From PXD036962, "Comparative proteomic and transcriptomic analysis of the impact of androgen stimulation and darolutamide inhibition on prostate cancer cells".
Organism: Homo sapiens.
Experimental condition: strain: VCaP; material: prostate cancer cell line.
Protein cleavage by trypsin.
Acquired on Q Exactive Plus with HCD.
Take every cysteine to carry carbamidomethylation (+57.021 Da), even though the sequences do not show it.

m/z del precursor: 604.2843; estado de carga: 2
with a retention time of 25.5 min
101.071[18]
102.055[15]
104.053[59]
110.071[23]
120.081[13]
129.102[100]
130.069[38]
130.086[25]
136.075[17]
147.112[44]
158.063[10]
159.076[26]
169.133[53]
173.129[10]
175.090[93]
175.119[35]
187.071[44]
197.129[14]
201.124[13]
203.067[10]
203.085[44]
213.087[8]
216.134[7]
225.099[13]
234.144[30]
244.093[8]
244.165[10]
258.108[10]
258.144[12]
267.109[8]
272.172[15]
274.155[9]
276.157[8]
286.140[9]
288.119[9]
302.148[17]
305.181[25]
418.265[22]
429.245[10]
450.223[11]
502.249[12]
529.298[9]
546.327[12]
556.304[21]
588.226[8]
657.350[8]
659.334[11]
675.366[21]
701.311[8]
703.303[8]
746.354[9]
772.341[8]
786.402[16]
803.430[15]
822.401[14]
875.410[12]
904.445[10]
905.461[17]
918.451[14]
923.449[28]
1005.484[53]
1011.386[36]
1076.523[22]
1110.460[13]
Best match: MASDQEQLASK - 99%
Modifications: none; Calculated mass: 1206.5551 Da; Precursor mass error: -0.8 ppm; Matched intensity: 49%; Species: Homo sapiens; Observed mass: 1206.554 Da; Order not fixed by the main ion series: none
Peak labels: imm. Q at 101.07; imm. E at 102.06; imm. M at 104.05; y1-H2O+ at 129.10; y1-NH3+ at 130.09; y1+ at 147.11; a2+ at 175.09; b2+ at 203.09; y2-H2O+ at 216.13; y2+ at 234.14; y3+ at 305.18; y4+ at 418.27; y5-NH3+ at 529.30; y5+ at 546.33; y6-H2O+ at 657.35; y6+ at 675.37; y7-NH3+ at 786.40; y7+ at 803.43; y8+ at 918.45; y9+ at 1005.48; y10+ at 1076.52